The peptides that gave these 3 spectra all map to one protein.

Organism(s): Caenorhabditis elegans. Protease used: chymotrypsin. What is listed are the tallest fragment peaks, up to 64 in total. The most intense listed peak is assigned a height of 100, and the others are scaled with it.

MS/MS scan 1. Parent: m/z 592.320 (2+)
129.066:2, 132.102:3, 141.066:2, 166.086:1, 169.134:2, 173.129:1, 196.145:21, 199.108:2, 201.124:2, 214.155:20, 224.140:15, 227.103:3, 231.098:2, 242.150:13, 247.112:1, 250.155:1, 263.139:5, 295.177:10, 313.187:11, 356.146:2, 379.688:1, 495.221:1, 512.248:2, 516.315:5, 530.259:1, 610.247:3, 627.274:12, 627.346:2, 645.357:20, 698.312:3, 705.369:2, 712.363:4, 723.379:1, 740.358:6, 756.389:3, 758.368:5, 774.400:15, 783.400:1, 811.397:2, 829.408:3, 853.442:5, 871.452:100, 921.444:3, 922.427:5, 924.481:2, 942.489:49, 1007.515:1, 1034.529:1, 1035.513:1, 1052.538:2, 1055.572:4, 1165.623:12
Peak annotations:
  132.102 y1
  199.108 internal PE-CO
  214.155 a2
  224.140 b2-H2O
  227.103 internal PE
  242.150 b2
  295.177 b3-H2O
  313.187 b3
  356.146 internal PEE
  512.248 internal PEER
  516.315 y4
  627.274 internal PEERD
  627.346 y5-H2O
  645.357 y5
  740.358 internal PEERDL
  756.389 y6-H2O
  774.400 y6
  853.442 y7-H2O
  871.452 y7
  921.444 b8-H2O
  922.427 b8-NH3
  924.481 y8-H2O
  942.489 y8
  1034.529 b9-H2O
  1035.513 b9-NH3
  1052.538 b9
  1055.572 y9
Potential peptides:
* QLAPEERDLL [firm, 99%]

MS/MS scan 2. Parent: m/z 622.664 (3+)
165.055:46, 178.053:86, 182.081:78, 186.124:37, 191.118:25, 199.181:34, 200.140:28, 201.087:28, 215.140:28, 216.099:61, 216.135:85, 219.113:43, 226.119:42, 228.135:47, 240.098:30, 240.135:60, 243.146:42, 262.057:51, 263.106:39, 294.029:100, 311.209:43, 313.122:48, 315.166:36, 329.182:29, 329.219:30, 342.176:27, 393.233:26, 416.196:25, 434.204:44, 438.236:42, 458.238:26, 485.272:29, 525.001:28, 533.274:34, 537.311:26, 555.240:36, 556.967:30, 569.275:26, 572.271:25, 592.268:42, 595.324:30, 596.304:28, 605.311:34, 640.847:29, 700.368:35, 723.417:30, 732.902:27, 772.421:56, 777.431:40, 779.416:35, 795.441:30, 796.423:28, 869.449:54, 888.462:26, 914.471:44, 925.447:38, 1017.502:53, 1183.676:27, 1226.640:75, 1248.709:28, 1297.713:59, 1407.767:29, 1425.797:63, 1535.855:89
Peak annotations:
  182.081 y1
  200.140 b2
  313.122 y2
  329.182 b3
  342.176 b6-NH3²⁺
  485.272 internal NEKL
  555.240 b5-NH3
  569.275 y4
  572.271 b5
  640.847 b11-NH3²⁺
  700.368 b6
  777.431 b13²⁺
  795.441 b7-H2O
  796.423 b7-NH3
  869.449 y14²⁺
  925.447 y7
  1183.676 b10
  1297.713 b11
  1425.797 b12
  1535.855 b13-H2O
Potential peptides:
* KAENEKLKEINKQMY [firm, 99%]

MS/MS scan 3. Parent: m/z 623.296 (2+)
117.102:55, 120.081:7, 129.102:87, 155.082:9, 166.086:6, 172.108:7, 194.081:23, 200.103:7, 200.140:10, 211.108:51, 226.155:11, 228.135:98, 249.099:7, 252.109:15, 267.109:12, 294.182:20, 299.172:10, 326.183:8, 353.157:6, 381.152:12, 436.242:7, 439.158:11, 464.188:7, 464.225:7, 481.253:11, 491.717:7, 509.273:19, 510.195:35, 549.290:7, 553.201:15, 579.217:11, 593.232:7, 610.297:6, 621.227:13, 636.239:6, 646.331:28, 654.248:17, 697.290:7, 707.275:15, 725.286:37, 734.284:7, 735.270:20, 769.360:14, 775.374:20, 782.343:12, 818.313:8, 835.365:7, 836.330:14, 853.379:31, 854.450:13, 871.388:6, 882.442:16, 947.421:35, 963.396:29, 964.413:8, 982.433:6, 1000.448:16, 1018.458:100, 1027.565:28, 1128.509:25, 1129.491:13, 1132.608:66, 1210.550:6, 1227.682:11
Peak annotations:
  120.081 imm F
  166.086 y1
  200.140 a2
  211.108 b2-NH3
  228.135 b2
  294.182 y2
  299.172 b3
  353.157 internal HNT
  381.152 internal EHN
  439.158 internal GDEH
  481.253 internal HNTK
  509.273 y4
  646.331 y5
  775.374 y6
  947.421 y8
  1000.448 y9-H2O
  1018.458 y9
  1128.509 y10-H2O
  1129.491 y10-NH3
Potential peptides:
* VQAGDEHNTKF [firm, 99%]

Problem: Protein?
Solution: Pre-rRNA-processing protein pro-1 (pro-1, Q22006).

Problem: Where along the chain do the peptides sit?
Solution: QLAPEERDLL (262-271), VQAGDEHNTKF (272-282), KAENEKLKEINKQMY (503-517).

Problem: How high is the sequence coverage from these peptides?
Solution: Of the 529 residues in the protein, the peptides cover 36, or 7%.